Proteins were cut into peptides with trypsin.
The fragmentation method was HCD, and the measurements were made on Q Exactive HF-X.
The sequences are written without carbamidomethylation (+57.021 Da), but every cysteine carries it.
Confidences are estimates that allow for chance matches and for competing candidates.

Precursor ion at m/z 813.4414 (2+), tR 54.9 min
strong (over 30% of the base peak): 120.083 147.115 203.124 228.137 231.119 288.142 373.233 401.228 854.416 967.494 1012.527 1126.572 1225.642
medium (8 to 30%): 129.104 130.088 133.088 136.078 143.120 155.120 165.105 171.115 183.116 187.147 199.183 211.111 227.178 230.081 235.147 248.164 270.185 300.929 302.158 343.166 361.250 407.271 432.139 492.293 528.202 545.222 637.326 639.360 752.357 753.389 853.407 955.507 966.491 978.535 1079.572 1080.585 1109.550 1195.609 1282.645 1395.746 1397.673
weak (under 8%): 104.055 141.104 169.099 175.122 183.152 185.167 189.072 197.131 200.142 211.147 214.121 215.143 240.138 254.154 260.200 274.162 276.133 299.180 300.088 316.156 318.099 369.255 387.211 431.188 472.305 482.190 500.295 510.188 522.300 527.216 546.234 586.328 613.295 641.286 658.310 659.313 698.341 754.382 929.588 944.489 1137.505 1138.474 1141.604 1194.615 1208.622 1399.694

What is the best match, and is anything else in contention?
VMGIVNGTTNFMLTK (prob. 0.90)

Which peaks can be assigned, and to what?
- 147.12: y1
- 248.16: y2
- 361.25: y3
- 492.29: y4
- 639.36: y5
- 955.51: y8
- 1012.53: y9
- 1126.57: y10
- 1225.64: y11
- 1395.75: y13
- 231.12: b2
- 288.14: b3
- 401.23: b4
- 500.30: b5
- 129.10: y1-H2O
- 130.09: y1-NH3
- 1109.55: y10-NH3
- 1208.62: y11-NH3
- 203.12: a2
- 373.23: a4
- 472.31: a5
- 143.12: internal GI-CO
- 171.12: internal GI
- 187.15: internal LT-CO
- 189.07: internal MG
- 197.13: internal LT-H2O
- 214.12: internal VN
- 215.14: internal LT
- 270.19: internal GIV
- 302.16: internal MGI
- 104.06: immonium M
- 120.08: immonium F
Likely also present: LNDSDLLTDDDFIK/2 at m/z 812.40, with b2 228.14, y2 260.20, b3 343.17, y3 407.27, y4 522.30, y5 637.33, b6 658.31, y6 752.36, y7 853.41, y8 966.49, y9 1079.57